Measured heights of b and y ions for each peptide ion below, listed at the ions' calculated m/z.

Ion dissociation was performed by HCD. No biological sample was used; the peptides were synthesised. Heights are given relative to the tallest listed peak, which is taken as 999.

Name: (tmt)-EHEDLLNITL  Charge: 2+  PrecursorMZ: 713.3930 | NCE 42
132.102 29 (y1)
233.150 143 (y2)
359.213 143 (b1)
427.216 713 (b5^2)
483.758 86 (b6^2)
496.272 228 (b2)
540.780 57 (b7^2)
597.322 29 (b8^2)
625.314 143 (b3)
740.341 999 (b4)
853.425 400 (b5)
966.509 114 (b6)
1080.552 114 (b7)

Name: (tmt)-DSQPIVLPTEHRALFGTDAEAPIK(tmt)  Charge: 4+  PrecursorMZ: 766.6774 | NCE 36
293.710 366 (y3^2)
329.228 55 (y4^2)
345.197 55 (b1)
376.276 555 (y1)
432.229 44 (b2)
489.360 255 (y2)
560.288 744 (b3)
586.413 999 (y3)
645.361 22 (b15^3)
657.341 44 (b4)
657.450 211 (y4)
664.369 22 (b16^3)
731.411 22 (y12^2)
736.393 122 (b18^3)
760.073 55 (b19^3)
770.425 411 (b5)
786.492 55 (y5)
801.944 33 (b12^2)
803.087 67 (b20^3)
826.766 11 (b21^3)
837.462 33 (b13^2)
857.529 67 (y6)
869.493 477 (b6)
877.991 55 (y14^2)
894.004 55 (b14^2)
967.539 44 (b15^2)
972.556 22 (y7)
982.577 200 (b7)
993.036 33 (y16^2)
996.049 33 (b16^2)
1041.563 377 (y17^2)
1098.105 78 (y18^2)
1104.087 155 (b18^2)
1130.625 22 (y9)
1139.605 55 (b19^2)
1147.639 55 (y19^2)
1204.126 166 (b20^2)
1239.645 67 (b21^2)
1309.720 22 (b10)

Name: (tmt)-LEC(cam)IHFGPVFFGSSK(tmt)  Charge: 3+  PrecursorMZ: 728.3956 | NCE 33
343.254 50 (b1)
376.276 140 (y1)
441.739 999 (b5^2)
451.253 20 (y6^2)
463.308 160 (y2)
472.297 60 (b2)
515.273 330 (b6^2)
543.784 739 (b7^2)
549.313 110 (y8^2)
550.340 220 (y3)
577.824 40 (y9^2)
592.310 140 (b8^2)
607.361 889 (y4)
632.328 220 (b3)
641.844 609 (b9^2)
651.358 50 (y10^2)
715.379 470 (b10^2)
719.888 90 (y11^2)
745.412 529 (b4)
754.430 779 (y5)
776.430 30 (y12^2)
788.913 160 (b11^2)
817.424 50 (b12^2)
856.445 30 (y13^2)
882.471 360 (b5)
901.498 579 (y6)
1029.539 100 (b6)
1086.560 100 (b7)
1097.619 190 (y8)
1154.641 280 (y9)
1301.709 80 (y10)

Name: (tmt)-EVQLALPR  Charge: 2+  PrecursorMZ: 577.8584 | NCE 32
175.119 250 (y1)
272.172 310 (y2)
359.213 390 (b1)
385.256 80 (y3)
456.293 110 (y4)
458.281 200 (b2)
586.340 370 (b3)
697.436 210 (y6)
699.424 400 (b4)
770.461 999 (b5)
796.504 410 (y7)
883.545 739 (b6)
980.598 40 (b7)

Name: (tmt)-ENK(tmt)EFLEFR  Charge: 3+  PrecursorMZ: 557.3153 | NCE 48
175.119 759 (y1)
226.119 10 (y3^2)
322.187 999 (y2)
359.213 230 (b1)
415.760 220 (b3^2)
451.230 60 (y3)
473.256 130 (b2)
480.282 659 (b4^2)
553.816 250 (b5^2)
564.314 60 (y4)
599.345 10 (y7^2)
610.358 40 (b6^2)
656.367 20 (y8^2)
674.879 20 (b7^2)
711.382 120 (y5)
748.414 30 (b8^2)
840.425 50 (y6)
959.556 10 (b4)

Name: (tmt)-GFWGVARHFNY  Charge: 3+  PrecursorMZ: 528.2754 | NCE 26
182.081 186 (y1)
296.124 200 (y2)
404.198 67 (y6^2)
434.260 133 (b2)
443.193 67 (y3)
453.733 27 (y7^2)
502.287 320 (b7^2)
570.817 999 (b8^2)
580.251 27 (y4)
620.339 93 (b3)
644.351 946 (b9^2)
677.361 586 (b4)
701.372 799 (b10^2)
736.353 93 (y5)
776.429 133 (b5)
807.390 413 (y6)
906.458 80 (y7)
963.480 133 (y8)

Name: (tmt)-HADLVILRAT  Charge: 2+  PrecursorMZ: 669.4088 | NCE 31
120.066 40 (y1)
347.204 60 (y3)
367.229 400 (b1)
383.226 220 (b5^2)
438.266 150 (b2)
439.768 190 (b6^2)
460.288 50 (y4)
553.293 999 (b3)
573.372 70 (y5)
574.361 769 (b8^2)
609.880 410 (b9^2)
666.377 160 (b4)
672.440 80 (y6)
765.446 380 (b5)
785.524 909 (y7)
878.530 230 (b6)
900.551 220 (y8)
971.588 450 (y9)
991.614 60 (b7)

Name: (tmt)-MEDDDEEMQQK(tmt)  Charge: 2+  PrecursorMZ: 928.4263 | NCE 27
361.211 380 (b1)
376.276 549 (y1)
490.253 410 (b2)
504.334 390 (y2)
605.280 999 (b3)
632.393 270 (y3)
720.307 759 (b4)
763.433 250 (y4)
835.334 889 (b5)
892.476 270 (y5)
964.377 210 (b6)
1021.519 719 (y6)
1093.419 290 (b7)
1136.546 470 (y7)
1224.460 150 (b8)
1251.572 380 (y8)
1352.518 170 (b9)
1366.599 100 (y9)
1480.577 160 (b10)
1495.642 80 (y10)

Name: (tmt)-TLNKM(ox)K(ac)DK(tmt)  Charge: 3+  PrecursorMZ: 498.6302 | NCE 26
331.208 100 (y3^2)
343.724 250 (b4^2)
376.276 370 (y1)
404.725 380 (y4^2)
417.241 110 (b5^2)
491.303 999 (y2)
502.294 240 (b6^2)
559.807 70 (b7^2)
661.408 470 (y3)
686.440 160 (b4)
808.444 220 (y4)
833.475 40 (b5)

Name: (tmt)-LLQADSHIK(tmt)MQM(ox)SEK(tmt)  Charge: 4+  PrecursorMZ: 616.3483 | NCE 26
488.969 400 (b9^3)
497.780 599 (b7^2)
554.322 200 (b8^2)
564.977 799 (y10^3)
575.336 400 (b11^3)
592.350 400 (y3)
678.375 599 (y7^2)
734.917 400 (y8^2)
770.461 999 (b5)
857.493 200 (b6)